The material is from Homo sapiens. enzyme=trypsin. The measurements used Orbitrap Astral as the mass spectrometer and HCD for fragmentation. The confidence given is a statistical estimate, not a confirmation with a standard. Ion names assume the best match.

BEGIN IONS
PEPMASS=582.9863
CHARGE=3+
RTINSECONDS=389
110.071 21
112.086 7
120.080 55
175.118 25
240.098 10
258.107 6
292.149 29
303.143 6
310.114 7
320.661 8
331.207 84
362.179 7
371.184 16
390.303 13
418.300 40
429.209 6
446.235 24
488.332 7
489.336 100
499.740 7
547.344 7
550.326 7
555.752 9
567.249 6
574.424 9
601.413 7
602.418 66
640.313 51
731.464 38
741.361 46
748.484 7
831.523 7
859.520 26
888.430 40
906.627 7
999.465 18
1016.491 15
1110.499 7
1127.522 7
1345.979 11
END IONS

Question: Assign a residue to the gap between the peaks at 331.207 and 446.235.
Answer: The gap comes to 115.028. The residue that fits is aspartate (D), residue mass 115.027.

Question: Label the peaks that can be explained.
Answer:
- 110.071: imm(H)
- 112.086: imm(R-NH3)
- 120.080: imm(F)
- 175.118: y1
- 240.098: internal EQ-H2O
- 258.107: internal EQ
- 292.149: y5^2
- 310.114: internal GHD
- 320.661: y6^2
- 331.207: y3
- 362.179: y7-H2O^2
- 371.184: y7^2
- 390.303: a1
- 418.300: b1
- 429.209: y4-NH3
- 446.235: y4
- 489.336: b2
- 499.740: y9-H2O^2
- 574.424: a3
- 602.418: b3
- 640.313: y6
- 731.464: b4
- 741.361: y7
- 831.523: a5
- 859.520: b5
- 888.430: y8
- 999.465: y9-NH3
- 1016.491: y9
- 1127.522: y10-H2O

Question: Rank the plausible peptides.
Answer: [TMTpro]-LALEQFTGHDGVR
How sure: confident

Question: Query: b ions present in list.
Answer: b1, b2, b3, b4 and b5.

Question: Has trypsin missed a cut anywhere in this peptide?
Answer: None.

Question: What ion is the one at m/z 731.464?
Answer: At m/z 731.464: b4, corresponding to the first 4 residues (LALE), charge 1+.